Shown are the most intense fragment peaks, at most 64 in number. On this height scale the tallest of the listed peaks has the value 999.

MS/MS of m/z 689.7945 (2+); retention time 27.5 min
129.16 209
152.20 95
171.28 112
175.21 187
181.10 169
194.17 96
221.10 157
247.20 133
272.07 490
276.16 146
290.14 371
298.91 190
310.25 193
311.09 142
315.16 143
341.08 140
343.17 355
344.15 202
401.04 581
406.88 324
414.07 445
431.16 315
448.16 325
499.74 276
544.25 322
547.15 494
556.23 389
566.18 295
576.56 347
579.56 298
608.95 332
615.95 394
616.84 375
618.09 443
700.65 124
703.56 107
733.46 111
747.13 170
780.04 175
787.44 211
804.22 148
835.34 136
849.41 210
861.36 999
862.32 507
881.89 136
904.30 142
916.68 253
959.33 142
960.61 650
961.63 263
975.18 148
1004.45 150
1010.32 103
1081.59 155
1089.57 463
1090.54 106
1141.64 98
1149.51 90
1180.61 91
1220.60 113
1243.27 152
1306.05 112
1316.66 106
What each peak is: 129.16 = y1-H2O, 272.07 = b2-H2O, 276.16 = y2, 290.14 = b2, 315.16 = y3-H2O, 401.04 = b3-H2O, 431.16 = y8^2 or y4-NH3, 448.16 = y4, 547.15 = y5, 618.09 = y6, 861.36 = y8, 862.32 = y8+i, 960.61 = y9, 961.63 = y9+i, 1089.57 = y10, 1090.54 = y10+i
Best candidate: EC[+57.0215]EVDQAVDGEK, 0.99
Mods: carbamidomethylation on C2; Chemical formula: C54H87N15O25S; Calculated mass: 1377.5718 Da; Precursor error: +1.9 ppm; Bond coverage: 7 of 11; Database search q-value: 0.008; From protein: Solute carrier family 43 member 1a (slc43a1a, F2Z4V7); Location: 357-368; Species: Danio rerio; Residues the ladder does not order: E1-C2, D5-Q6, D9-G10, E11-K12

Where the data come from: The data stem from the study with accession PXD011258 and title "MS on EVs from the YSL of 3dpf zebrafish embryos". Origin (species): Danio rerio. Sample details: material: extracellular vesicles. The proteins were cleaved with trypsin. Instrument used: LTQ Orbitrap. Fragmentation used: HCD. Fragment masses are of low resolution, good to about 0.5 m/z.